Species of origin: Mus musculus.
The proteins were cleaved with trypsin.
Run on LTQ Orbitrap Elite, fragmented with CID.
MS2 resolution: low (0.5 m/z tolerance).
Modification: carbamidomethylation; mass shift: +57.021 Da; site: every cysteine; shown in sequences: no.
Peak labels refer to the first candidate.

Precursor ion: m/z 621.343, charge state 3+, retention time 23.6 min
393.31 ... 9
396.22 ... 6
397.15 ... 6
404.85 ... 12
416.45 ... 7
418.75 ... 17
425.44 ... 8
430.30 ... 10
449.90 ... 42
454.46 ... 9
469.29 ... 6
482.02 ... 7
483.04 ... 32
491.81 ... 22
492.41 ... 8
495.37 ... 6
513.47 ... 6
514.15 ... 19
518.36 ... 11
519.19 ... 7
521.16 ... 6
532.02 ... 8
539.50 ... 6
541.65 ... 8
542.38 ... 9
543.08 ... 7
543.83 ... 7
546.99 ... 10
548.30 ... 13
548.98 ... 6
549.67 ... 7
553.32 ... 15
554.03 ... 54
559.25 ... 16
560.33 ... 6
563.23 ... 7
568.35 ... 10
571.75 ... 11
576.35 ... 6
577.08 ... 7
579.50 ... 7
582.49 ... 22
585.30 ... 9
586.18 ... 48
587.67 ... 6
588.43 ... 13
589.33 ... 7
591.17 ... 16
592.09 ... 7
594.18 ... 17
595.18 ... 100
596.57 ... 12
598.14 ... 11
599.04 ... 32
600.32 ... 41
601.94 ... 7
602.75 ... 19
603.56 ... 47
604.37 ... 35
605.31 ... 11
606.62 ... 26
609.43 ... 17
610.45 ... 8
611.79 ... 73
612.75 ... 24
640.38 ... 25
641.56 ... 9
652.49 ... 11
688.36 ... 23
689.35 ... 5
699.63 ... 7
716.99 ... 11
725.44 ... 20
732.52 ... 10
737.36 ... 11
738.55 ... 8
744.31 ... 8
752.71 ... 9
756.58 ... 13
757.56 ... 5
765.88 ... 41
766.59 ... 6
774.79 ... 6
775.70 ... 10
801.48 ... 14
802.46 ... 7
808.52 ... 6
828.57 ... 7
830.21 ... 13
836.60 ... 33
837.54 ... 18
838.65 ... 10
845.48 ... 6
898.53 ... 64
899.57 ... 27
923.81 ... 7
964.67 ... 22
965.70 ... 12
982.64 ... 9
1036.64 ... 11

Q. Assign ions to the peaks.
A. b7++ at 418.75, y4 at 430.30, y8++ at 449.90, b8++ at 483.04, y5 at 559.25, y5 iso1 at 560.33, y11++ at 611.79, b5 at 640.38, b5 iso1 at 641.56, b11++ at 652.49, y6 at 688.36, y6 iso1 at 689.35, b12++ at 716.99, b6 at 737.36, b13++ at 752.71, y7 at 801.48, y7 iso1 at 802.46, b7 at 836.60, b7 iso1 at 837.54, y8 at 898.53, y8 iso1 at 899.57, b8 at 964.67, b8 iso1 at 965.70

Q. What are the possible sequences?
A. RKEPEPVKPLEEAPSR (confidence 99%)

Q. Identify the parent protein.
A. Protein phosphatase 1 regulatory subunit 3A (Ppp1r3a, Q99MR9), residues 236 to 251.

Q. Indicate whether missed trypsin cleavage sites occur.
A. n = 2; after R1 and K2.

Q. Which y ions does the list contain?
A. y4, y5, y6, y7, y8 and y11.

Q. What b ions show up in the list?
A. b5, b6, b7, b8, b11, b12 and b13.